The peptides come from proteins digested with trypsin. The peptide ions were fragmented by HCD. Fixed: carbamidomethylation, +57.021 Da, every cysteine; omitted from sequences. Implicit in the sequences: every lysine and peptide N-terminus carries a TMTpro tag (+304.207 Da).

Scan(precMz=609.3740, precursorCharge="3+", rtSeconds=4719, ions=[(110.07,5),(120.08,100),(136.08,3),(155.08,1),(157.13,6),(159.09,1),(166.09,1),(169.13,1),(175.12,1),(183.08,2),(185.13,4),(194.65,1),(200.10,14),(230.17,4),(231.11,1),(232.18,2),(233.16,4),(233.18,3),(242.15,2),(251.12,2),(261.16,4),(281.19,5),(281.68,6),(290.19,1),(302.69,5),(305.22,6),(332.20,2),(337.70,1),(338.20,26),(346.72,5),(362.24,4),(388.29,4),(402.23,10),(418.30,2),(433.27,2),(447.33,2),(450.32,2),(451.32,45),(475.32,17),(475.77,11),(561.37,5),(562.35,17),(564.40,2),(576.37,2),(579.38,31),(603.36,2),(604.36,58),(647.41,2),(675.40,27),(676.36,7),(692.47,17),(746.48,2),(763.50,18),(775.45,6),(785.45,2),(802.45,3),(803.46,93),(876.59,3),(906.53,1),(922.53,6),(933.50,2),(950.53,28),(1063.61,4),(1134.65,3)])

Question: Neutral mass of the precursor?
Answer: It comes to 1825.100 Da, via (m/z − 1.00728) × 3.

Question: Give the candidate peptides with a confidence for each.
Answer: GIEAQFLALQK (0.99)

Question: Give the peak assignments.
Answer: {"y1": 451.32, "y2": 579.38, "y2^2": 290.19, "y3": 692.47, "y4": 763.50, "y5": 876.59, "b1": 362.24, "b2": 475.32, "b3": 604.36, "b4": 675.40, "b5": 803.46, "b6": 950.53, "b7": 1063.61, "b8": 1134.65, "y2-H2O": 561.37, "y2-NH3": 562.35, "y2-NH3^2": 281.68, "y4-NH3": 746.48, "b5-H2O": 785.45, "b6-NH3": 933.50, "a2": 447.33, "a4": 647.41, "a6": 922.53, "LA-CO internal": 157.13, "LA internal": 185.13, "AQ internal": 200.10, "FL-CO internal": 233.16, "LQ internal": 242.15, "FL internal": 261.16, "FLA internal": 332.20, "imm. F": 120.08, "intact tag": 305.22}